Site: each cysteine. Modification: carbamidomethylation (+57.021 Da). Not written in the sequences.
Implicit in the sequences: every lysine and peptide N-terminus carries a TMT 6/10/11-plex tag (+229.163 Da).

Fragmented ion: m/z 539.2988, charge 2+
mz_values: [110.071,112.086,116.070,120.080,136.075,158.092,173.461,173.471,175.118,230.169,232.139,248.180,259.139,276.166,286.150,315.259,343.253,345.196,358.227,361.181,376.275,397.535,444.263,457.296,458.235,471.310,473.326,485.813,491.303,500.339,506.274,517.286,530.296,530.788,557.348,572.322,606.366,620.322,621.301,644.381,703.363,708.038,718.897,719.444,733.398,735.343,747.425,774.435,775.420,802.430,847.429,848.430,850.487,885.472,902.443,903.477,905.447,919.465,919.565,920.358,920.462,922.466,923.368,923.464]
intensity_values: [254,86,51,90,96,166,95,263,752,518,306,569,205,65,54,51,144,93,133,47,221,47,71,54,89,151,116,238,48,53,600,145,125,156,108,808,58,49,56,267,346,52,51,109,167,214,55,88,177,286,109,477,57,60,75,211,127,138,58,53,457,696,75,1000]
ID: LNDMVTR
Conf.: 99%
Other possibilities: none in contention
Modified residues: only the fixed ones
Molecular formula: C42[13C]4H81N12[15N]O14S
Calculated monoisotopic mass: 1076.5851 Da
Bond coverage: 6 of 6
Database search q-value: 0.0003
Measured neutral mass: 1076.583 Da
Order not fixed by the main ion series: none
Marked peaks:
112.09	imm R-NH3
158.09	y1-NH3
175.12	y1
230.17	cleaved tag
259.14	y2-NH3
276.17	y2
315.26	a1
343.25	b1
457.30	b2
506.27	y4
530.30	precursor-H2O++
530.79	precursor-NH3++
572.32	b3
621.30	y5
703.36	b4
735.34	y6
774.44	a5
802.43	b5
885.47	b6-H2O
903.48	b6

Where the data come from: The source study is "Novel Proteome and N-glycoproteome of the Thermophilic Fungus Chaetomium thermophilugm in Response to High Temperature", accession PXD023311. Source organism: Thermochaetoides thermophila. Sample conditions: strain: CGMCC 3.17990; material: mycelium; medium: CCM medium; time: 3 days growth; temperature: 30, 50 and 55 °C mixed in one TMT set; fraction: 7. For digestion, trypsin was used. MS2 spectra: HCD, acquired on Q Exactive Plus.